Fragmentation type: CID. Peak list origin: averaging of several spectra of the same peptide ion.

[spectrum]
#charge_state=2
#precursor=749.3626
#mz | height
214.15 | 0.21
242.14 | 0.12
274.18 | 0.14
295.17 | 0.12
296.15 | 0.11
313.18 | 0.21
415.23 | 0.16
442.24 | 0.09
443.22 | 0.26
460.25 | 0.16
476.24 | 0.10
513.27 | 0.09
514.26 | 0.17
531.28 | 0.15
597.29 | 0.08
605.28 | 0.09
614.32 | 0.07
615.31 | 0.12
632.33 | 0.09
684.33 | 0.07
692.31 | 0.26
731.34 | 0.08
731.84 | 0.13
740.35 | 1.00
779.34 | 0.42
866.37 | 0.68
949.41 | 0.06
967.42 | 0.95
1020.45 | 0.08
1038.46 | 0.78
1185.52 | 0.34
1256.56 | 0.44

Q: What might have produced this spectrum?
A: QIAFATSSSESDVR
P(correct): 0.99

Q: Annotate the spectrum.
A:
a(2): 214.15
b(2): 242.14
y(2): 274.18
b(3)-H2O: 295.17
b(3)-NH3: 296.15
b(3): 313.18
b(4)-H2O: 442.24
b(4)-NH3: 443.22
b(4): 460.25
y(4): 476.24
b(5)-H2O: 513.27
b(5)-NH3: 514.26
b(5): 531.28
y(5): 605.28
b(6)-H2O: 614.32
b(6)-NH3: 615.31
b(6): 632.33
y(6): 692.31
p-H2O++: 740.35
y(7): 779.34
y(8): 866.37
y(9)-H2O: 949.41
y(9): 967.42
y(10)-H2O: 1020.45
y(10): 1038.46
y(11): 1185.52
y(12): 1256.56

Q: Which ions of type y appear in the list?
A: y2, y4, y5, y6, y7, y8, y9, y10, y11 and y12.